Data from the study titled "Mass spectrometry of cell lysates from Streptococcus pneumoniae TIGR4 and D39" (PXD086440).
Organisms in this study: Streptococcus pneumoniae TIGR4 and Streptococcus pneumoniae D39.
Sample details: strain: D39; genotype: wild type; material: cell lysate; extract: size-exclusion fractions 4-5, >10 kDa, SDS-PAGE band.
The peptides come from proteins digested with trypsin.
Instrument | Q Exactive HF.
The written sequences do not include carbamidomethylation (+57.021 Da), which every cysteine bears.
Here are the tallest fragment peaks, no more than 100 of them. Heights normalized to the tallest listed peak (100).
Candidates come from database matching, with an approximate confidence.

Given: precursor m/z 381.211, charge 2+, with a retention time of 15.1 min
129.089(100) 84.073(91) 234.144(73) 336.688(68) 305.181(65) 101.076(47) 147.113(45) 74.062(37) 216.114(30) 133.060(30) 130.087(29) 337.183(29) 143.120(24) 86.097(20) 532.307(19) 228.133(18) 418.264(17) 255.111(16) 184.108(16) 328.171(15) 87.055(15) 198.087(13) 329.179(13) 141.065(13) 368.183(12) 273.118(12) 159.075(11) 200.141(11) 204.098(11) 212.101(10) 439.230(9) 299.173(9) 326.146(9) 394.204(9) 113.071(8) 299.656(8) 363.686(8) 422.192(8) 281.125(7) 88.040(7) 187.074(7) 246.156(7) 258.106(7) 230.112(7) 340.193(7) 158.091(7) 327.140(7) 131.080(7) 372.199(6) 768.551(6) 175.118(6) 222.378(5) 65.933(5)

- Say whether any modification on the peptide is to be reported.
  None.

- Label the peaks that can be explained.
  86.097 = imm. L/I, 87.055 = imm. N, 130.087 = y1-NH3+, 147.113 = y1+, 212.101 = b3-H2O+, 230.112 = b3+, 234.144 = y2+, 273.118 = internal GTN, 305.181 = y3+, 326.146 = b4-H2O+, 329.179 = internal TNL, 336.688 = y7-H2O++, 418.264 = y4+, 439.230 = b5-H2O+, 532.307 = y5+

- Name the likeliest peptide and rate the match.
  AGTNLASK [firm]

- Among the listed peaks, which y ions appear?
  y1, y2, y3, y4 and y5.